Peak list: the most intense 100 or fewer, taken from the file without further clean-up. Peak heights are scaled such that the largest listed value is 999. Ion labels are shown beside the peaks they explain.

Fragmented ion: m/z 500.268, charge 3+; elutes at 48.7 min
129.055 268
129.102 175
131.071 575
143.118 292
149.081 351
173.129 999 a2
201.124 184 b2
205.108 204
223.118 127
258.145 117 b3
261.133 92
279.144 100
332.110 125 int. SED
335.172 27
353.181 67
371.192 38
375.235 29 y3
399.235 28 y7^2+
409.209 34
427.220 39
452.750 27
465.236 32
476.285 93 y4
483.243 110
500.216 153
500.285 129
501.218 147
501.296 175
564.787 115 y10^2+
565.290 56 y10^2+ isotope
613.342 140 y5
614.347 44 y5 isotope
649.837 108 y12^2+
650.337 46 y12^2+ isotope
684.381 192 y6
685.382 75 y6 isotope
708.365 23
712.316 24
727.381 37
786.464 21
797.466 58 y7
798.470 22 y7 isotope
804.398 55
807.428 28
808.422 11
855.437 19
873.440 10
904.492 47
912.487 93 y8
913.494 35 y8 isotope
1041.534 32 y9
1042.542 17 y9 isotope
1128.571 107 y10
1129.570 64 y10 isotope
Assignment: SIGISEDIAHTSIR
Probability correct: 0.99
Elemental formula: C63H107N19O23; Calculated mass: 1497.7787 Da; Cleavages seen: 10 of 13; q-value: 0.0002; Species: Plasmodium falciparum; Observed mass: 1497.782 Da

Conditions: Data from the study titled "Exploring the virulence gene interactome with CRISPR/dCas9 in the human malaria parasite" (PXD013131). Origin (species): Plasmodium falciparum 3D7. Conditions of this sample: strain: 3D7. Proteins were subjected to digestion with trypsin. The instrument was Q Exactive HF-X, and the fragmentation method was HCD.